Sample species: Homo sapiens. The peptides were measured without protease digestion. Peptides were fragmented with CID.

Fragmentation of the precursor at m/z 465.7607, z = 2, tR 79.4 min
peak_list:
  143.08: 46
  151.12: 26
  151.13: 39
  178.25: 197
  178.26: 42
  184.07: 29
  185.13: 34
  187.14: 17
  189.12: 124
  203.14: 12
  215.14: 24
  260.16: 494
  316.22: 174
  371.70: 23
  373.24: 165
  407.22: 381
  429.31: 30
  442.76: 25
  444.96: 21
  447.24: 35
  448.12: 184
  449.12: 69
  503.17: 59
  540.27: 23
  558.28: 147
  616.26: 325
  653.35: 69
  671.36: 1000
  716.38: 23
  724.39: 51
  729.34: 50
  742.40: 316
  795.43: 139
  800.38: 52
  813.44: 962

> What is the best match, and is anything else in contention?
TLDDLIAAV
Probability: 0.99

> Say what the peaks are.
int. AA (143.08); int. IA (185.13); a2 (187.14); y2 (189.12); b2 (215.14); y3 (260.16); y4 (373.24); b5-H2O (540.27); b5 (558.28); b6-H2O (653.35); b6 (671.36); y7 (716.38); b7-H2O (724.39); b7 (742.40); b8-H2O (795.43); b8 (813.44)

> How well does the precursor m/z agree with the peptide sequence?
Theory gives m/z 465.7608; the error is then -0.1 ppm.

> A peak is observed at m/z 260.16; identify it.
The peak at m/z 260.16 is the ion y3, which here means the last 3 residues (AAV), charge 1+.

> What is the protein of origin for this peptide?
Ankyrin repeat and KH domain-containing protein 1 (ANKHD1, Q8IWZ3), residues 995 to 1003.